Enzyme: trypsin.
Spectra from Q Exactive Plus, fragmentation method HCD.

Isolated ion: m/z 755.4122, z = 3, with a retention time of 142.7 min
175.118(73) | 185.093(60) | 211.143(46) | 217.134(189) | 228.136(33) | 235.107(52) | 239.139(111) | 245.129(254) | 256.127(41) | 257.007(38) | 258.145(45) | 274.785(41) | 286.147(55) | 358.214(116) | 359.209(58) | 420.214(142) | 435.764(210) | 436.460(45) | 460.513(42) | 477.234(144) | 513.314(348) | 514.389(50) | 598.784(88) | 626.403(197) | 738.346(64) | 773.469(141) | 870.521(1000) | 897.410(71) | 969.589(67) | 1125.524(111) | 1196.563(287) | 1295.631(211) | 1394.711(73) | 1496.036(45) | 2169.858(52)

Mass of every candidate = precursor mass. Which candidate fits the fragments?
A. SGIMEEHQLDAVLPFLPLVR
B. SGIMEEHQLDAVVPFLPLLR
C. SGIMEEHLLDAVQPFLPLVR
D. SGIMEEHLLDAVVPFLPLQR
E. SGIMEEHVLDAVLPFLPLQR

D (SGIMEEHLLDAVVPFLPLQR).

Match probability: 0.99
Assignments:
| m/z | ion |
|---|---|
| 175.12 | y1 |
| 211.14 | internal-LP |
| 217.13 | internal-PF-CO |
| 245.13 | internal-PF |
| 258.15 | b3 |
| 358.21 | internal-PFL |
| 435.76 | y7^2 |
| 513.31 | y4 |
| 598.78 | b11^2 |
| 626.40 | y5 |
| 773.47 | y6 |
| 870.52 | y7 |
| 897.41 | b8 |
| 969.59 | y8 |
| 1125.52 | b10 |
| 1196.56 | b11 |
| 1295.63 | b12 |
| 1394.71 | b13 |